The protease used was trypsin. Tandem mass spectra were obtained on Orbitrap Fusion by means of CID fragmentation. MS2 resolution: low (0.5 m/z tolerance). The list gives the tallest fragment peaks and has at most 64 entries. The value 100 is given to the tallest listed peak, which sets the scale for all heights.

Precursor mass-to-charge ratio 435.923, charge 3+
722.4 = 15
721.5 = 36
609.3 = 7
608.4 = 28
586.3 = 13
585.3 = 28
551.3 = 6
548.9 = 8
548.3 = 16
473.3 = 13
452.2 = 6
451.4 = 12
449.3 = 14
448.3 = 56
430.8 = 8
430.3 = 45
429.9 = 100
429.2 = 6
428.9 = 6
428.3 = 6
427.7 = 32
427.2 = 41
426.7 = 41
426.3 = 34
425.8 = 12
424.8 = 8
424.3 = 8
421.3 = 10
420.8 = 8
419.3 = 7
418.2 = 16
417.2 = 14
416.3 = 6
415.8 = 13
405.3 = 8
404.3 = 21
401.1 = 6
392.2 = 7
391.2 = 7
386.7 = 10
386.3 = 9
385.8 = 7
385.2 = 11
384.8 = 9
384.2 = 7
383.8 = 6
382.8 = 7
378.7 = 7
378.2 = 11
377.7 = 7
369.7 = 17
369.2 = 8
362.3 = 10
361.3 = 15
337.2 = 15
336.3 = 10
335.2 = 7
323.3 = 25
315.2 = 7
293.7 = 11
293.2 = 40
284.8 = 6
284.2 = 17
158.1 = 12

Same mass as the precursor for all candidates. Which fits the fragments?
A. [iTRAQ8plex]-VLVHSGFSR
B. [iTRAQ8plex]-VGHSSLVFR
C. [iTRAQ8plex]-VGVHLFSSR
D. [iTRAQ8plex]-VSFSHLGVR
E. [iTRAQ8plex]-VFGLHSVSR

E, [iTRAQ8plex]-VFGLHSVSR. b and y ions matched to peaks: 5 for A, 4 for B, 4 for C, 2 for D and 12 for E.

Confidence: firm, 99%
Marked peaks: 361.3 y3 | 448.3 y4 | 585.3 y5 | 293.2 y5 2+ | 378.2 y7 2+ | 404.3 b1 | 551.3 b2 | 608.4 b3 | 721.5 b4 | 429.9 b5 2+ | 473.3 b6 2+ | 158.1 y1-NH3 | 405.3 b1 isotope | 449.3 y4 isotope | 586.3 y5 isotope | 609.3 b3 isotope | 722.4 b4 isotope